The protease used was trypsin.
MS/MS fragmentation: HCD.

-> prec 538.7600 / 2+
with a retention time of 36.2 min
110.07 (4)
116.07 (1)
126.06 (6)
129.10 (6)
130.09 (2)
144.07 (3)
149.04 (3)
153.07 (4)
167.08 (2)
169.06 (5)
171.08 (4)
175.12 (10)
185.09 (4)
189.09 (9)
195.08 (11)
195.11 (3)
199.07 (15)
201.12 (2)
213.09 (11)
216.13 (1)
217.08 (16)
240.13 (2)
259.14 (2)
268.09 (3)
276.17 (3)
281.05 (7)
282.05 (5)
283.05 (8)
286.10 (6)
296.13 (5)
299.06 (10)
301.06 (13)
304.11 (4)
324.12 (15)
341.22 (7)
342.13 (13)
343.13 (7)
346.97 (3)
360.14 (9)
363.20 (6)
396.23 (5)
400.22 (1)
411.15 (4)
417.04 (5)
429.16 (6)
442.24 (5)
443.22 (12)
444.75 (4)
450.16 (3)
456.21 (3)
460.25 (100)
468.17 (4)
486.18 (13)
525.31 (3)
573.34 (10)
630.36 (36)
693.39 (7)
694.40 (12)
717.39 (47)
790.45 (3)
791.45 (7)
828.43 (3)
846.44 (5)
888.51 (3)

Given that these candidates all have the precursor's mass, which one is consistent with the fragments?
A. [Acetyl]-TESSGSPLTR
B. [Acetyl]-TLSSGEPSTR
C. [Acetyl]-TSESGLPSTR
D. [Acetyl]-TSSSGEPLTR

The answer is [Acetyl]-TSESGLPSTR, option C.

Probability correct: 90%
Marked peaks: [(460.25, "y4"), (717.39, "y7"), (630.36, "y6"), (217.08, "int SE"), (199.07, "int SE-18"), (486.18, "b5-18"), (342.13, "b3-18"), (443.22, "y4-17"), (213.09, "b2-18"), (175.12, "y1"), (573.34, "y5"), (189.09, "int ST"), (360.14, "b3"), (286.10, "int SES-18"), (429.16, "b4-18"), (363.20, "y3"), (846.44, "y8"), (442.24, "y4-18"), (304.11, "int SES"), (171.08, "int ST-18"), (185.09, "int PS"), (144.07, "b1"), (276.17, "y2"), (828.43, "y8-18"), (167.08, "int PS-18"), (259.14, "y2-17"), (116.07, "a1")]